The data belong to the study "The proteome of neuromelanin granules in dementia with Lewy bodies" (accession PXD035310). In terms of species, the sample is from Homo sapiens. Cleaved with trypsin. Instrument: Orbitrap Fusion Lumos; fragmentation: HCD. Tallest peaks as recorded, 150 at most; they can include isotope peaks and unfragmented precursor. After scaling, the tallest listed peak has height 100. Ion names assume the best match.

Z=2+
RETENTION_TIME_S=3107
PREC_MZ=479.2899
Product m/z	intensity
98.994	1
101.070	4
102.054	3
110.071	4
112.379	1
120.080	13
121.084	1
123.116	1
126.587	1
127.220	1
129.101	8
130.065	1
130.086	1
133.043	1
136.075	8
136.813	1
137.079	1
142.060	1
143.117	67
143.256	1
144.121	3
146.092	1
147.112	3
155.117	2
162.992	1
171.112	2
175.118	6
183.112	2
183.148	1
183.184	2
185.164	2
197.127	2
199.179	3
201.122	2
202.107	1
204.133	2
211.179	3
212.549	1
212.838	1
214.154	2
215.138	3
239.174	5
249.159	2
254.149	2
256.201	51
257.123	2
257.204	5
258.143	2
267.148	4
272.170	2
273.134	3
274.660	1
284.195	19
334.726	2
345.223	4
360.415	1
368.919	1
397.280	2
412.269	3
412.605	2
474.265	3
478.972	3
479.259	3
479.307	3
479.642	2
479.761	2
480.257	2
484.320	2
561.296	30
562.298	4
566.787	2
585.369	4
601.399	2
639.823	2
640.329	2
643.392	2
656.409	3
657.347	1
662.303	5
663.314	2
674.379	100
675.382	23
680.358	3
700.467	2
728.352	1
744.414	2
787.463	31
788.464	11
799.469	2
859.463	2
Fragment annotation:
- 175.118: y1 +R
- 345.223: y3 +AV
- 474.265: y4 +E
- 561.296: y5 +S
- 674.379: y6 +L
- 787.463: y7 +L
- 171.112: b1 +(cam)-I
- 284.195: b2 +L
- 397.280: b3 +L
- 657.347: y6-NH3
- 143.117: a1
- 256.201: a2
- 183.112: int(LS-H2O)
- 201.122: int(LS)
- 102.054: immonium E
- 144.121: a1 isotope
- 257.204: a2 isotope
- 562.298: y5 isotope
- 675.382: y6 isotope
- 788.464: y7 isotope
Top candidate: (cam)-ILLSEAVR (confidence 85%) or something else (confidence 15%)
Mods: carbamidomethylation on the N-terminus
Molecular formula: C42H76N12O13
Precursor mass error: -0.2 ppm
Backbone bonds with an ion: 6 of 7
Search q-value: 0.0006
Protein match: Atlastin-1 (ATL1, Q8WXF7)
Location: 56-63
Observed mass: 956.565 Da
Residues whose order the peaks leave open: A6-V7